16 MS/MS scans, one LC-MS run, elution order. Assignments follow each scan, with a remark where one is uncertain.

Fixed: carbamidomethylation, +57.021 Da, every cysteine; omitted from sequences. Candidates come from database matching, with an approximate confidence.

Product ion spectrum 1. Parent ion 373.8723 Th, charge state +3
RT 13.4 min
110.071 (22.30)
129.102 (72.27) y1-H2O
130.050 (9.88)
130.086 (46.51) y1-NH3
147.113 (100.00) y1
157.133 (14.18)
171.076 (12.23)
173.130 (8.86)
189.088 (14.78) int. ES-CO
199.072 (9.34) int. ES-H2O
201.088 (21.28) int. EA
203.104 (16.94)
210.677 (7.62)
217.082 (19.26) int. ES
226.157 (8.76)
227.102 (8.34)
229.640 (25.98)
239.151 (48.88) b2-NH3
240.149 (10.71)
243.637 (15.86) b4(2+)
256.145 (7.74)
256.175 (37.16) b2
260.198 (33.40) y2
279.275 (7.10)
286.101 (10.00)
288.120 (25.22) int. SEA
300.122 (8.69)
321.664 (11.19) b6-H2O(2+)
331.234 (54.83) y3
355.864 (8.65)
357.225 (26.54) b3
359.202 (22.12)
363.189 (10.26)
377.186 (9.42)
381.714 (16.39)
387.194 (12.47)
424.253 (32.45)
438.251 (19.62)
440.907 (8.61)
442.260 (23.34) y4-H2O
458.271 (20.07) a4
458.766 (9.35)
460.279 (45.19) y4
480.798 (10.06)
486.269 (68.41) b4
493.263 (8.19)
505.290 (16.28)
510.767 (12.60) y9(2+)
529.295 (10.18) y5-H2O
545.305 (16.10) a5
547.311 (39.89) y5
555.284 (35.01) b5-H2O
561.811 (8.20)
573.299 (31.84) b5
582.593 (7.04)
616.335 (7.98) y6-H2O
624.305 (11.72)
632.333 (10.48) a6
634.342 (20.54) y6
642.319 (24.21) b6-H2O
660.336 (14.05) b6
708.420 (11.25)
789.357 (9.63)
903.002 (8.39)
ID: VRTESSEALK, probability 99%

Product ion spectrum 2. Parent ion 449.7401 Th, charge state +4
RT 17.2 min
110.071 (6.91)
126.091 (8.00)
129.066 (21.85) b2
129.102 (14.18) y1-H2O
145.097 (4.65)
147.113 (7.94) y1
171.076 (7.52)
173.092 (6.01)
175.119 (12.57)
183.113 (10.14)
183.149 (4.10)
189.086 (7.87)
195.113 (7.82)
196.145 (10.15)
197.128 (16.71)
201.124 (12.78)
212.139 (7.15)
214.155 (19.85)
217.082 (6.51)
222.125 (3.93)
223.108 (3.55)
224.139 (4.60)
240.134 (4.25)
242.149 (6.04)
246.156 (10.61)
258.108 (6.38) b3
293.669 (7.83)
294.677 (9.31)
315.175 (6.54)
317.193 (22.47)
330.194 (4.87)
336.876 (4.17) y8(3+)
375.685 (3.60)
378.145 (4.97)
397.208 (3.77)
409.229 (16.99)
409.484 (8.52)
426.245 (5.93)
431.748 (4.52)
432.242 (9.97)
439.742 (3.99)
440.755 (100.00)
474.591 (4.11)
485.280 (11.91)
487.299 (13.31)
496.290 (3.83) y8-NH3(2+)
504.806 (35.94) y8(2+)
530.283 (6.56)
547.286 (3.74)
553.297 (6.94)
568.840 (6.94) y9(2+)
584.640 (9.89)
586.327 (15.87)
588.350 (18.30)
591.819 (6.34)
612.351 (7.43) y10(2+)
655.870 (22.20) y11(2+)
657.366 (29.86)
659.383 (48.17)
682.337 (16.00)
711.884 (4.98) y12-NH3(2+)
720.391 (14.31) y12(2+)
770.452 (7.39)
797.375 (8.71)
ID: GAEVESSQPLRNPQRK, probability 99%

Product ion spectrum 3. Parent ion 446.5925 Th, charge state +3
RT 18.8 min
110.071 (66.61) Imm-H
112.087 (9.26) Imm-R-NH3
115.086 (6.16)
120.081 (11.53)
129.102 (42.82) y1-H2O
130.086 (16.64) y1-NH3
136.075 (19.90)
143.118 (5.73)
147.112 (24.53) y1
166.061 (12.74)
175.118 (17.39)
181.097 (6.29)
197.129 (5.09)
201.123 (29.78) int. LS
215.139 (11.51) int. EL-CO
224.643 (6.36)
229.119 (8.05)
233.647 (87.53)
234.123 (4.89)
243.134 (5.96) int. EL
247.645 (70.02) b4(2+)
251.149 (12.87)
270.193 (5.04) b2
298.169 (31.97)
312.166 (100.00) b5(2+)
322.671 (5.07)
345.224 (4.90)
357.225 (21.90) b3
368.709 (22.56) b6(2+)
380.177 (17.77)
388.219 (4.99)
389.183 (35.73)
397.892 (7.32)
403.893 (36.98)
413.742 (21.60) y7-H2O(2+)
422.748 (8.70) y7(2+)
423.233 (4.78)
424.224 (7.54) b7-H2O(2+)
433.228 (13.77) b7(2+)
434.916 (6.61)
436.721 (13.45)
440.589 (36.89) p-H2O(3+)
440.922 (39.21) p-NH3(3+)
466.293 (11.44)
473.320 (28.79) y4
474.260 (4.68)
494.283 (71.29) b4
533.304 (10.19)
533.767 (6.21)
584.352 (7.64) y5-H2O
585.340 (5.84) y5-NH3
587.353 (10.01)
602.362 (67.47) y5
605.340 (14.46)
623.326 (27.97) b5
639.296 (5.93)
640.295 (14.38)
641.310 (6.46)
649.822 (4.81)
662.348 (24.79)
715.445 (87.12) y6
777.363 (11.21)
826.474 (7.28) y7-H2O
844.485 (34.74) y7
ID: RLSHELELRGK, probability 99%

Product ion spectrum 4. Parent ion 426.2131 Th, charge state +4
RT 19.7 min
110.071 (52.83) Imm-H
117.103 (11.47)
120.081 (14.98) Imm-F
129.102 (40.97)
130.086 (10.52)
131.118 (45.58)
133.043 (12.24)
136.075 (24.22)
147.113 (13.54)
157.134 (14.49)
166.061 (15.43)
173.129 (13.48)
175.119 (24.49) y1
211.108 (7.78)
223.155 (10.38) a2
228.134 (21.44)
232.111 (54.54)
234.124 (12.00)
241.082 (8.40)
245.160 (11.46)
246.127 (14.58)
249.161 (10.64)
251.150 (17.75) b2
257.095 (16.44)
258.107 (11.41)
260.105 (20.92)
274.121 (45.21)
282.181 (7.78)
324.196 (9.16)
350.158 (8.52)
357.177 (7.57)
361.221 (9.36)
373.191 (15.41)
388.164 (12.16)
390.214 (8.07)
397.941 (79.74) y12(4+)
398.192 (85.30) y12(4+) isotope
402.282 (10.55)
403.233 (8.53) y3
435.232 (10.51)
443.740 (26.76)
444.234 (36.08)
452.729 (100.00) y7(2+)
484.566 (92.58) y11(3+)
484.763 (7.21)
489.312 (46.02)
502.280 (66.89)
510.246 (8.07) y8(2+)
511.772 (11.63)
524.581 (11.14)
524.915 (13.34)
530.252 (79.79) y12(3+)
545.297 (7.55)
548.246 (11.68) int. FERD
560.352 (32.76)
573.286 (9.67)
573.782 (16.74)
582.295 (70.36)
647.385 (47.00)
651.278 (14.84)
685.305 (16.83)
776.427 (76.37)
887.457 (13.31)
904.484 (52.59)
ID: LHFERDSREEVER, probability 65%
Apparently also in the isolation window: LCVQESASVRK [z=3] - y1 147.113, b2 274.121, b3 373.191, y3 402.282, y4 489.312, y5 560.352, y6 647.385, y7 776.427, y8 904.484

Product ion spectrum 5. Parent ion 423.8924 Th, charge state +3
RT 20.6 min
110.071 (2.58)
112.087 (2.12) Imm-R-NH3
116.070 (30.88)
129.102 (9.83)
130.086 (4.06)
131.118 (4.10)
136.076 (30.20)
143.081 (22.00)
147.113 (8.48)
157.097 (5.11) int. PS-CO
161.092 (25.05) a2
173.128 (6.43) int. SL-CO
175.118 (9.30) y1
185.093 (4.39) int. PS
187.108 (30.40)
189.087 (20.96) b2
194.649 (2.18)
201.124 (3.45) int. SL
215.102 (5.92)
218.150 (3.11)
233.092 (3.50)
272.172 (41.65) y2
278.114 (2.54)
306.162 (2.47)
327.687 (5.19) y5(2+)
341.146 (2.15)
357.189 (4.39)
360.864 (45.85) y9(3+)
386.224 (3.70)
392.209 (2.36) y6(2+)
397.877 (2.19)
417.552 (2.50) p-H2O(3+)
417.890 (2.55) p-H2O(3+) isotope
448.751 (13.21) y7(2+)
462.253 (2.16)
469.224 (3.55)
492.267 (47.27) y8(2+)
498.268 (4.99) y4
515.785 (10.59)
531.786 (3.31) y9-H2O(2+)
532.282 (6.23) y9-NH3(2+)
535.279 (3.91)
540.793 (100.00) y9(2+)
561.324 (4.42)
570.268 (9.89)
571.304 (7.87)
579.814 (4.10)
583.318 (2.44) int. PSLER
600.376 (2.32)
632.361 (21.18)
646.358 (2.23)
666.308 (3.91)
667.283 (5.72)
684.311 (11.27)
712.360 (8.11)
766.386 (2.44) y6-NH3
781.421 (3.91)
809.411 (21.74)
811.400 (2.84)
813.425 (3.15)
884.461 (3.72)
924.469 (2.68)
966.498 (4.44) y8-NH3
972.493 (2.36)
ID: STPSLERPEPR selected as M+1, probability 90%

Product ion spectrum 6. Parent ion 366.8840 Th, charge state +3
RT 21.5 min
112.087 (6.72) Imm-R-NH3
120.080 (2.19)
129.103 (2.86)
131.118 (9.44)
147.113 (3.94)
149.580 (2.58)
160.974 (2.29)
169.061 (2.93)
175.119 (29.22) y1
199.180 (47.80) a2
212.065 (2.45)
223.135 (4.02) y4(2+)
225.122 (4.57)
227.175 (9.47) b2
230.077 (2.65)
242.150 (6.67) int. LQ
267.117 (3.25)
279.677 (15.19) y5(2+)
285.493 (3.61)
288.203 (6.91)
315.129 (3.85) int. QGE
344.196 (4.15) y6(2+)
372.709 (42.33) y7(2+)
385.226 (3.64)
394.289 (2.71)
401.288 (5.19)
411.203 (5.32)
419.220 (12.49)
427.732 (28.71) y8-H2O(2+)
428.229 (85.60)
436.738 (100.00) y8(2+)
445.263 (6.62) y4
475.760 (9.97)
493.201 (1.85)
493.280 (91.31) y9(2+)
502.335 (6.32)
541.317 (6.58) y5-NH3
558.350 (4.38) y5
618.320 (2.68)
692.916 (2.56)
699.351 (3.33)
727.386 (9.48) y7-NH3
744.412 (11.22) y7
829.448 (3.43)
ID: ILQGELGGRR, probability 99%

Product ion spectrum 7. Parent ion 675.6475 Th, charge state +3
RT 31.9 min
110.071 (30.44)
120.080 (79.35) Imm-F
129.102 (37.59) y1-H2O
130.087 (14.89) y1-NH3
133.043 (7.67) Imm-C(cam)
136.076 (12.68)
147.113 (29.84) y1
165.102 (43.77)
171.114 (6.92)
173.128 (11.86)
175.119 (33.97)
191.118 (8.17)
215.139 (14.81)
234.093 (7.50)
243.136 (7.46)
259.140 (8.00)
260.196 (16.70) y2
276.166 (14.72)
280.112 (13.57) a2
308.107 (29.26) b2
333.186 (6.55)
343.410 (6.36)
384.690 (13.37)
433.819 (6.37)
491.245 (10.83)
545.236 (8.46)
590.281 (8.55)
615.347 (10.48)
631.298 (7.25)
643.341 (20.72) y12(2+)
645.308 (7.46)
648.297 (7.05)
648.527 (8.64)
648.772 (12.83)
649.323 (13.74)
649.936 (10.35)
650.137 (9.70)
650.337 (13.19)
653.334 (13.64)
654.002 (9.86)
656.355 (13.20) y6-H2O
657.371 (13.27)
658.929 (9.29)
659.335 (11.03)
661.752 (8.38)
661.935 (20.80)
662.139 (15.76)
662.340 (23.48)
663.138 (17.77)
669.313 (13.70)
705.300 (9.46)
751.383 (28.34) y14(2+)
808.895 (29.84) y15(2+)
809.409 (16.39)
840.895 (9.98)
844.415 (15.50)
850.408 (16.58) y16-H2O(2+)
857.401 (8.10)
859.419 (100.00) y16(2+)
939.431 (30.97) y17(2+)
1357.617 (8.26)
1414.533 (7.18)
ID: FCTDSENRIGNGGVEEIK, probability 90%

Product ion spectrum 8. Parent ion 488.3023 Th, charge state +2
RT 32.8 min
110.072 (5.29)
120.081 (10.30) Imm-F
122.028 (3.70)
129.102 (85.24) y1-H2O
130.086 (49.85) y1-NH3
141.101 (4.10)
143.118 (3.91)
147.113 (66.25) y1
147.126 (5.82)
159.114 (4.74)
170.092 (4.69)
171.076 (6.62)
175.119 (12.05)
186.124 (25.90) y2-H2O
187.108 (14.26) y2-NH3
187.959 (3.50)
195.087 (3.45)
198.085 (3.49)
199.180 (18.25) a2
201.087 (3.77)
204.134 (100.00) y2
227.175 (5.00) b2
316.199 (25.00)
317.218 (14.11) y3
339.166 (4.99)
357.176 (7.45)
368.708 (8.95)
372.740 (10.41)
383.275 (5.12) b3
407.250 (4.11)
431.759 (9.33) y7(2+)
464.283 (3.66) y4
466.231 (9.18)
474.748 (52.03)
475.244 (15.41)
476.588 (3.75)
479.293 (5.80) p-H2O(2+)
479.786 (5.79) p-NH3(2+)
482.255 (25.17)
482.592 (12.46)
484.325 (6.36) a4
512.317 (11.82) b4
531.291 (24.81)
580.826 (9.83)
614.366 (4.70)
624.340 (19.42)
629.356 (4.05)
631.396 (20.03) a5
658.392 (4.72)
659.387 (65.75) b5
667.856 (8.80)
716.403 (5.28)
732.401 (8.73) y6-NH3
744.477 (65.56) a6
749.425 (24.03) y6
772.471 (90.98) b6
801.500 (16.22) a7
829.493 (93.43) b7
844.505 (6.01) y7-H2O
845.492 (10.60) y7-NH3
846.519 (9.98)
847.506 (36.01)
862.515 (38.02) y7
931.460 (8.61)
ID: ILREFLGK, probability 99%

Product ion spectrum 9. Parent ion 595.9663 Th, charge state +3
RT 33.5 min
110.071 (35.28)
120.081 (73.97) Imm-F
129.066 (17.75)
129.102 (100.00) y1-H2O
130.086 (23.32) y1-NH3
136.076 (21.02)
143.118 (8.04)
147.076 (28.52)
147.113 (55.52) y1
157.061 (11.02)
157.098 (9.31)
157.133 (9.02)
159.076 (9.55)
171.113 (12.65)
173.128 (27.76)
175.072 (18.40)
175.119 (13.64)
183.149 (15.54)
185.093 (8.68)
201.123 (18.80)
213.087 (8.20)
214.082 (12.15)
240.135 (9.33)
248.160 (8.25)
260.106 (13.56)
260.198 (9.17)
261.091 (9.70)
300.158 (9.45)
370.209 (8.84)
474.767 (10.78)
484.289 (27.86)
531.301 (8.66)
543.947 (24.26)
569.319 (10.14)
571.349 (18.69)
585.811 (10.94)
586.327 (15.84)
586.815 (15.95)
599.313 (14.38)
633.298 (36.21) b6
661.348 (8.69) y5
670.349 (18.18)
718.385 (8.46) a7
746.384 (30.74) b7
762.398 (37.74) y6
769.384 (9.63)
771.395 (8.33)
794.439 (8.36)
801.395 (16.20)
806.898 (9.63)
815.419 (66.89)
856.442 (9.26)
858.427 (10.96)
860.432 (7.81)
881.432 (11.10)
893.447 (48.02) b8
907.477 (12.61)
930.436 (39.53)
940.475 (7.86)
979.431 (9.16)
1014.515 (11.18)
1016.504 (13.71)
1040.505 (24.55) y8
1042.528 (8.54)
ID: KFGGQDIFMTEEQKK, probability 90%

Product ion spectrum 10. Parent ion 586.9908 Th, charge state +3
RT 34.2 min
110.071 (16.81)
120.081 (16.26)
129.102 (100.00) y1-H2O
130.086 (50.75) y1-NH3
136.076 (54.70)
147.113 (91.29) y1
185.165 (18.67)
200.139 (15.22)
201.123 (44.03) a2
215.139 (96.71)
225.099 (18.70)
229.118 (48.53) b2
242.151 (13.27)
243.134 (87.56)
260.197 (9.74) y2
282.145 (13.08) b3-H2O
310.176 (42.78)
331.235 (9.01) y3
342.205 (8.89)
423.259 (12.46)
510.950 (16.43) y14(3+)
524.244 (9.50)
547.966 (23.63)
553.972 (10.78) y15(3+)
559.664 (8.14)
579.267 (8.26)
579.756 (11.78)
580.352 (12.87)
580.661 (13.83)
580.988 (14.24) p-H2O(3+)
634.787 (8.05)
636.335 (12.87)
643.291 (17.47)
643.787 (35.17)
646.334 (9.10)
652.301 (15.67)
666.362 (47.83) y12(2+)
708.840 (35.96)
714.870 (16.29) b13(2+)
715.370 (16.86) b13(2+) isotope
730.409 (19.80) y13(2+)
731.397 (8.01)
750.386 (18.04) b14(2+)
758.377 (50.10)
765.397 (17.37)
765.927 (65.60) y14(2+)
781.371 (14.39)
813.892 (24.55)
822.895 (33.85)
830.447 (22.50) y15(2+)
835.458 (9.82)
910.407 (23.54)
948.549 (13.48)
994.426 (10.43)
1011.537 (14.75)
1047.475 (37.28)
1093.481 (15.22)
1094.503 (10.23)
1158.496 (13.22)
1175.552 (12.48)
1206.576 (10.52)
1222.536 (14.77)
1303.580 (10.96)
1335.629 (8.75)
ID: VEAKGDTDRLTLEALK, probability 90%
Apparently also in the isolation window: IEVLQQHENEDIYK [z=3] - b2 243.134, y2 310.176, b3 342.205, y3 423.259, y6 781.371, y8 1047.475

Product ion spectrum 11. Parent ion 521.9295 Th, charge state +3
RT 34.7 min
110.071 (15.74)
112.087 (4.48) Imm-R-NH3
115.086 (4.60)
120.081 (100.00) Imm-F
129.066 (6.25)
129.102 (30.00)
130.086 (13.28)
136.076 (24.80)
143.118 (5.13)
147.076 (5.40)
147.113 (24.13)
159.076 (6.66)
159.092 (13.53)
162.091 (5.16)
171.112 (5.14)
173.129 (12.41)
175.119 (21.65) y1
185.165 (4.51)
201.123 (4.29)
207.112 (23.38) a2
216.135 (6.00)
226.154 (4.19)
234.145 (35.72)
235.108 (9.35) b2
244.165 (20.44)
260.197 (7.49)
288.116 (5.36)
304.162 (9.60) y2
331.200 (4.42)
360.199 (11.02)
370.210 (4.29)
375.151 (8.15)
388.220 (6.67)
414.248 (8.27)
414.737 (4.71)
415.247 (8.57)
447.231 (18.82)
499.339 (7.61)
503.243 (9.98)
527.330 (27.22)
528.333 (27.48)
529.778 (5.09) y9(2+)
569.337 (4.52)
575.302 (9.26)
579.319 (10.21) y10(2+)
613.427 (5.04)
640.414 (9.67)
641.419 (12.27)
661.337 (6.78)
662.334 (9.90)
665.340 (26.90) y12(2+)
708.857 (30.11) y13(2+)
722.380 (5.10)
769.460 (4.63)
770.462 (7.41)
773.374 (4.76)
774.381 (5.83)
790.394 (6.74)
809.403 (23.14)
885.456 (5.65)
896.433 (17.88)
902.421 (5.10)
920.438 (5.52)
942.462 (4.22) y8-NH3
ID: FSGDVVLAARDEER, probability 90%

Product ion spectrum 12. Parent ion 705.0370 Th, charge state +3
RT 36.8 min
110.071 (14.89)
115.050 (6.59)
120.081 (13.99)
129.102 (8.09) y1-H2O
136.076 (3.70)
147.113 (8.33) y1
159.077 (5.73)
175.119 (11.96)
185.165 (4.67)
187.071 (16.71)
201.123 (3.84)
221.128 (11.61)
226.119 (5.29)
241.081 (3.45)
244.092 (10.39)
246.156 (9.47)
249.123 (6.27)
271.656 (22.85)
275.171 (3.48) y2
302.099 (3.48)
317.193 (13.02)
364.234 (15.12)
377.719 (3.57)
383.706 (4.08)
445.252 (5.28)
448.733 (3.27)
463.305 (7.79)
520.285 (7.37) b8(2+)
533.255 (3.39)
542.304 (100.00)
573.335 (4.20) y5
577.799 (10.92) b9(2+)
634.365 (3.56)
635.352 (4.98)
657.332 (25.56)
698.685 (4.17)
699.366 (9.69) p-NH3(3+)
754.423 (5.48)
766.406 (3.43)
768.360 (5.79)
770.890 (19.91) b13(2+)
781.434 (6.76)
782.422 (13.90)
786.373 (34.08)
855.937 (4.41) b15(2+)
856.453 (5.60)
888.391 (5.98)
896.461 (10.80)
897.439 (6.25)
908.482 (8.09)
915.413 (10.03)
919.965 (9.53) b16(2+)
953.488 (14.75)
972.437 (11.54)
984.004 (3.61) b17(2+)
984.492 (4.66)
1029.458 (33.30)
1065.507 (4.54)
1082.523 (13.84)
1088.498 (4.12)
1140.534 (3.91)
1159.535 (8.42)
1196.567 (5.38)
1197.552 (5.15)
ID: RRLQQELDDATVDLGQQK, probability 90%

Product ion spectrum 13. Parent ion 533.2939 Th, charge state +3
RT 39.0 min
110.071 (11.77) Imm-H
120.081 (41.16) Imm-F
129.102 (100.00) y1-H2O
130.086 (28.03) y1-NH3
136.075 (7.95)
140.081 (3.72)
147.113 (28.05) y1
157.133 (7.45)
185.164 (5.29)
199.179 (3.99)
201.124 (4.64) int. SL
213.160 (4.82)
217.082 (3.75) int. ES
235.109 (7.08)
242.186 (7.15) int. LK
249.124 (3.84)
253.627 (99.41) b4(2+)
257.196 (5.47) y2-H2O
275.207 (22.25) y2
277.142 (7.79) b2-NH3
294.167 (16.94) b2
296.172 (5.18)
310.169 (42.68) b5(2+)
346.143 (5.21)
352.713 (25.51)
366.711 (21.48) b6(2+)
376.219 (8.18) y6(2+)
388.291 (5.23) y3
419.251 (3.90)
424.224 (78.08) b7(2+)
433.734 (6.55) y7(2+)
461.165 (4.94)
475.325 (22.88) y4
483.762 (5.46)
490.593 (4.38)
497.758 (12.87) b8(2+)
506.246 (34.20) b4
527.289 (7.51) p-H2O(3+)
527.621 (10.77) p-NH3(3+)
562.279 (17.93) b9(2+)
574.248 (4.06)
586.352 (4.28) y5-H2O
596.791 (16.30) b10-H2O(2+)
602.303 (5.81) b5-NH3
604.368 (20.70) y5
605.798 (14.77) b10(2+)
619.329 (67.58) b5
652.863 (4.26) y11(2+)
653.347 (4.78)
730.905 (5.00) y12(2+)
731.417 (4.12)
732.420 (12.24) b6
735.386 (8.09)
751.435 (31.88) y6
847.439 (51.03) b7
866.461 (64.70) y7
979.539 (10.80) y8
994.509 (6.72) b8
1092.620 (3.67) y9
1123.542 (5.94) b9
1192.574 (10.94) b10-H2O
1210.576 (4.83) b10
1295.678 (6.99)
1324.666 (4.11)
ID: HRPDLLDFESLKK, probability 99%

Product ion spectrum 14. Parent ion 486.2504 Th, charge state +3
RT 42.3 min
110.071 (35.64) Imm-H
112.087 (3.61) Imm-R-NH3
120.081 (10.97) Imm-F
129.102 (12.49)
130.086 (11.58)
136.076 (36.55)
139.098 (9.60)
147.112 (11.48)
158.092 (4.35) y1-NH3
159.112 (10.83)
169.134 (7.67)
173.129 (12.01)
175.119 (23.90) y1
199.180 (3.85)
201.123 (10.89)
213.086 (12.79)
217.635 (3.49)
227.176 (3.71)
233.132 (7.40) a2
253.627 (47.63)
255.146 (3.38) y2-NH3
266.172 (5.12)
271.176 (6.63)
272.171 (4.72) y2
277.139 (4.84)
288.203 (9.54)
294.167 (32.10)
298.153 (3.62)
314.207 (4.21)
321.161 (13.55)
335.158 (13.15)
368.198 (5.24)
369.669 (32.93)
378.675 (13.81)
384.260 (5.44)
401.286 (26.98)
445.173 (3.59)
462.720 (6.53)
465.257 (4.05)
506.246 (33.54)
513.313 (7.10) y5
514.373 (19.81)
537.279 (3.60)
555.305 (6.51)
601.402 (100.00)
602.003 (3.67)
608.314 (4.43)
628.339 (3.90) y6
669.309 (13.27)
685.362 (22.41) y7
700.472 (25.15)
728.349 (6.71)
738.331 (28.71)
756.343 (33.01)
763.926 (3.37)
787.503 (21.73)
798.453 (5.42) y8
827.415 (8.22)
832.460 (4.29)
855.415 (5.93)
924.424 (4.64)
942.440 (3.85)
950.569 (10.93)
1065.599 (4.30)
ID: M[+15.9949]LFNHIGDGALPR, probability 90%
Apparently also in the isolation window: RHPDYSVSLLLR [z=3] - y2 288.203, b2 294.167, y3 401.286, b4 506.246, y4 514.373, y5 601.402, b5 669.309, y6 700.472, b6 756.343, y7 787.503, b7 855.415, b8 942.440, y8 950.569, y9 1065.599

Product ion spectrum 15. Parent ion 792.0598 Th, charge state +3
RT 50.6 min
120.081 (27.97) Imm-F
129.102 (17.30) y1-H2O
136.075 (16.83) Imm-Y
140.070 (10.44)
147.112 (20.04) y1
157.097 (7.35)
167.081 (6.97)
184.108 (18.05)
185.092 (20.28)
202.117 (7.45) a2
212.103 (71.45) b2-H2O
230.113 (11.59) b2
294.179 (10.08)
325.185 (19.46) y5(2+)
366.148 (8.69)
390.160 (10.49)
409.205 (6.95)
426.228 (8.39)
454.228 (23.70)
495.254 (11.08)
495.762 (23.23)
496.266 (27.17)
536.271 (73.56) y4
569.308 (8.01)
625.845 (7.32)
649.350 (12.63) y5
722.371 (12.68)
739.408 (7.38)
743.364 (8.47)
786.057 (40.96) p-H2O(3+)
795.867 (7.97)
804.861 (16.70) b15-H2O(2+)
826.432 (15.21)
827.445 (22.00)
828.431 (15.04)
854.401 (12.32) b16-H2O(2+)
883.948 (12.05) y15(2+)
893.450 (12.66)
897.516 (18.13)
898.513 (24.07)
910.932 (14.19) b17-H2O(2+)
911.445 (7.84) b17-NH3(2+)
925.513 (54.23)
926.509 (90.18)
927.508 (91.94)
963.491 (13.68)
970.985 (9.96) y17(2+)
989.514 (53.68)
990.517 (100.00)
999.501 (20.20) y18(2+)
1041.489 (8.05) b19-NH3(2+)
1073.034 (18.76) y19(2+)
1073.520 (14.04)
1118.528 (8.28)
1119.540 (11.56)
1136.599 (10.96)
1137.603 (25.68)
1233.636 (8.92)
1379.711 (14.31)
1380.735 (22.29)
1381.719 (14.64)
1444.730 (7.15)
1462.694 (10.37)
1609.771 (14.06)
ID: QTFGSSGADRQYLNTVIPYEK, probability 90%

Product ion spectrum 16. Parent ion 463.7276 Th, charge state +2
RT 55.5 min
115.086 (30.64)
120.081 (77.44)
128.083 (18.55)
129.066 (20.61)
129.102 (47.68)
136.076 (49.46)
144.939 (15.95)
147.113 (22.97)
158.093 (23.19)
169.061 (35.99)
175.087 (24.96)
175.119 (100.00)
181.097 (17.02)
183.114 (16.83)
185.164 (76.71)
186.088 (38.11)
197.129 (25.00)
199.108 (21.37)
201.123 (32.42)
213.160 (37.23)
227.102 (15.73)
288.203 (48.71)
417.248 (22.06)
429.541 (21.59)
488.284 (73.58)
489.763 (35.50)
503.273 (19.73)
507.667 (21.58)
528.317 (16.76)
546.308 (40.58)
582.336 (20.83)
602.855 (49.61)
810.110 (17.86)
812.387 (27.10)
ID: no reliable match

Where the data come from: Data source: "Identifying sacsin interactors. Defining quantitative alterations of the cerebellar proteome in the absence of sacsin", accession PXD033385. Species listed for the study: Homo sapiens and Mus musculus. Sample conditions: strain: C57BL/6; material: cerebellum; genotype: wild type; extract: whole tissue lysate (8 M urea); method: Orbitrap Exploris 480. For digestion, trypsin was used. Precursors were fragmented using HCD.